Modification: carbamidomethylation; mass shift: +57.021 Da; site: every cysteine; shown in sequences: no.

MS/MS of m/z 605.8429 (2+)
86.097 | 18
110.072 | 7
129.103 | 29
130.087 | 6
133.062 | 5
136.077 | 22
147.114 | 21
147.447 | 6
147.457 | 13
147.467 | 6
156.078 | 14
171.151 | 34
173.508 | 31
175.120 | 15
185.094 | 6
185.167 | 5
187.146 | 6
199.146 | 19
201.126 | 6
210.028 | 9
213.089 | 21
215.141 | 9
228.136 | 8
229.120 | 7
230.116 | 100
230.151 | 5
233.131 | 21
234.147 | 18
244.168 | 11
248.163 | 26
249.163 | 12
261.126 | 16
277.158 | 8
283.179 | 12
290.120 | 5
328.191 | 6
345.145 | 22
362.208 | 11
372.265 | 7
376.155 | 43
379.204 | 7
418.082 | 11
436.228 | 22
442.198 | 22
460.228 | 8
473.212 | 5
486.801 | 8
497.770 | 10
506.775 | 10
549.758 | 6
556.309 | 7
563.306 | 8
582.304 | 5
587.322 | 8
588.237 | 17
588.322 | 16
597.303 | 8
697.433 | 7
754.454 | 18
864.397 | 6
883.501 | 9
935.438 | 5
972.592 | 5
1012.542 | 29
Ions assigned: 147.114: y1 +K, 244.168: y2 +P, 372.265: y3 +K, 697.433: y6 +PID, 754.454: y7 +G, 883.501: y8 +E, 1012.542: y9 +E, 506.775: y9++, 556.309: y10++ +V, 199.146: b2 +VV, 328.191: b3 +E, 129.103: y1-H2O, 130.087: y1-NH3, 497.770: y9-H2O++, 171.151: a2, 86.097: L/I immonium
Candidates:
1) VVEEGPIDKPK, 99%
PTMs: none
Precursor error: +8.9 ppm
Explained intensity: 27%
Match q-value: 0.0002

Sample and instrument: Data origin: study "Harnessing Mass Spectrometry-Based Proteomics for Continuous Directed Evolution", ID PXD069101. Sample species: Saccharomyces cerevisiae. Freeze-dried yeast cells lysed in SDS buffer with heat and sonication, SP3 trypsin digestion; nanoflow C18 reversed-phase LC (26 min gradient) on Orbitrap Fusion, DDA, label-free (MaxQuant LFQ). Sample conditions: method: nano C18 LC, Orbitrap Fusion DDA, label-free. Peptides were generated by digestion with trypsin. Ion dissociation was performed by HCD.